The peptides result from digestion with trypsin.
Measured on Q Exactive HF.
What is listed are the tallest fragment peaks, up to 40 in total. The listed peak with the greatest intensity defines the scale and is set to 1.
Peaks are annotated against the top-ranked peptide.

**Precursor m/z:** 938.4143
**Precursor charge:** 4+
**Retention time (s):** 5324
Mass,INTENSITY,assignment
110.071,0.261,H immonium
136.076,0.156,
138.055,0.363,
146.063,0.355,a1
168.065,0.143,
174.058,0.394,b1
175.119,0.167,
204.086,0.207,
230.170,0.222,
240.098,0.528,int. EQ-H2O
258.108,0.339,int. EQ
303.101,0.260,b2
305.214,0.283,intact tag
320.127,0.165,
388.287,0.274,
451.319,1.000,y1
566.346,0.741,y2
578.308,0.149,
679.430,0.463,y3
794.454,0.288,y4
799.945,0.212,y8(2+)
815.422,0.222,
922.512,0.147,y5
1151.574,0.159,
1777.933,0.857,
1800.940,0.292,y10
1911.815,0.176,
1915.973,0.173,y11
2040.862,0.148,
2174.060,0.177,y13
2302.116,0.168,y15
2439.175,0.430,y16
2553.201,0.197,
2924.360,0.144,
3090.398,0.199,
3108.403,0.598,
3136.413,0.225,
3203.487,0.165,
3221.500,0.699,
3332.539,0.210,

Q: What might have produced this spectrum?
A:
- [Acetyl]-MEQLS[Phospho]DEEIDHGAEEDSDK[TMTpro]EDQDLDK[TMTpro], 0.95

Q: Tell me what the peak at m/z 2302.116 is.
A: m/z 2302.116 = y15; the last 15 residues (GAEEDSDKEDQDLDK), charge 1+.

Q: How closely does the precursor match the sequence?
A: theoretical_mz=938.4141; error=+0.2 ppm.

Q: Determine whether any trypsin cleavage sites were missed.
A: Total missed: 1 (after K19).